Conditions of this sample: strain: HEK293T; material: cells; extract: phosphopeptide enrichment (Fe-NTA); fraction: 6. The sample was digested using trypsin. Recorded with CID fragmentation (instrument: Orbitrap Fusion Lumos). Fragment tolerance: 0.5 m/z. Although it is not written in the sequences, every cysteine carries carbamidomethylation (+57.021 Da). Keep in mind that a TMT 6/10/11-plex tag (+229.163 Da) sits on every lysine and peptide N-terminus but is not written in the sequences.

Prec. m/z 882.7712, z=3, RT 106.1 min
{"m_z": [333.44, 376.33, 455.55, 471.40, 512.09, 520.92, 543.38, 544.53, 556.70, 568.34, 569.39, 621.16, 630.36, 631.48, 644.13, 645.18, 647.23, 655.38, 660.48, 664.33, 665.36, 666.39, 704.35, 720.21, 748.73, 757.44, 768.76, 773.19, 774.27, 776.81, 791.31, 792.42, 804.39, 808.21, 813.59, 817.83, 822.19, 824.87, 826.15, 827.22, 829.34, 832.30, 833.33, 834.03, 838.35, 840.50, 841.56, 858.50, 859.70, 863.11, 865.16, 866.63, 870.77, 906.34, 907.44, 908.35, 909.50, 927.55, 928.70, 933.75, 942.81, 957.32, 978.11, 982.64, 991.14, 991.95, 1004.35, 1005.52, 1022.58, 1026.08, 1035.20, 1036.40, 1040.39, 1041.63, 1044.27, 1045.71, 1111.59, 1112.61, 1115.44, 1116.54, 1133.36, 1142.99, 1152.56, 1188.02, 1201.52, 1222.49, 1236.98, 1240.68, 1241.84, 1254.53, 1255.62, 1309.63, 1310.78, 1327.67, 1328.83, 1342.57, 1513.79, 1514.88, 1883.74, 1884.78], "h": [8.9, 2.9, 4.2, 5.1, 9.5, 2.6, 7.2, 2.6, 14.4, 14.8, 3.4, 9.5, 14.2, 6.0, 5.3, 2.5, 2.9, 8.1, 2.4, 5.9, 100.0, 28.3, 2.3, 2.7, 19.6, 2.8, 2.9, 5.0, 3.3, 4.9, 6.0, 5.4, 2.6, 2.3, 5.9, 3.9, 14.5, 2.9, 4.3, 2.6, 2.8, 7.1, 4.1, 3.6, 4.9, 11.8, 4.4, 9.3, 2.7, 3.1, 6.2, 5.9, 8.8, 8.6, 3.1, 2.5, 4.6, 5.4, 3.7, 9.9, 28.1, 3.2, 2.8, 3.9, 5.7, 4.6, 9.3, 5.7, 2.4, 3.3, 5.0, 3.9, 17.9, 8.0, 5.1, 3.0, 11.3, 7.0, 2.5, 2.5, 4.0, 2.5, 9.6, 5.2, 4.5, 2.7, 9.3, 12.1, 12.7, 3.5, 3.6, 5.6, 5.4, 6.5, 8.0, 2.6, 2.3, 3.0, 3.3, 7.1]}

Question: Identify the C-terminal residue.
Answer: R, that is, arginine.

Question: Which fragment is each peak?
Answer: 568.34: y5 | 665.36: y6 | 333.44: y6^2+ | 832.30: y7 | 1004.35: y9 | 1133.36: y10 | 660.48: y11^2+ | 543.38: b3 | 630.36: b4 | 840.50: b6 | 927.55: b7 | 1111.59: b9 | 1240.68: b10 | 1327.67: b11 | 664.33: b11^2+ | 1513.79: b12 | 757.44: b12^2+ | 822.19: b13^2+ | 1040.39: b17^2+ | 1236.98: b21^2+ | 791.31: y8-H3PO4 | 906.34: y9-H3PO4 | 1115.44: y10-H2O | 909.50: b7-H2O | 1022.58: b8-H2O | 942.81: b16-H3PO4^2+ | 991.14: b17-H3PO4^2+ | 1152.56: y21^2+ or b20-H3PO4^2+ | 544.53: b3 13C | 569.39: y5 13C | 631.48: b4 13C | 666.39: y6 13C | 833.33: y7 13C | 841.56: b6 13C | 907.44: y9-H3PO4 13C | 928.70: b7 13C | 1005.52: y9 13C | 1112.61: b9 13C

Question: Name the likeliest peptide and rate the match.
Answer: LSLSPISLAESWEDGS[Phospho]PPPQAR
How sure: 99%

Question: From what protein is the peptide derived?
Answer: Uncharacterized protein C1orf226 (C1orf226, A1L170), residues 234 to 255.

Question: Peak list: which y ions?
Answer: y5, y6, y7, y9, y10 and y11.

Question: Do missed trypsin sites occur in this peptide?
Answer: No.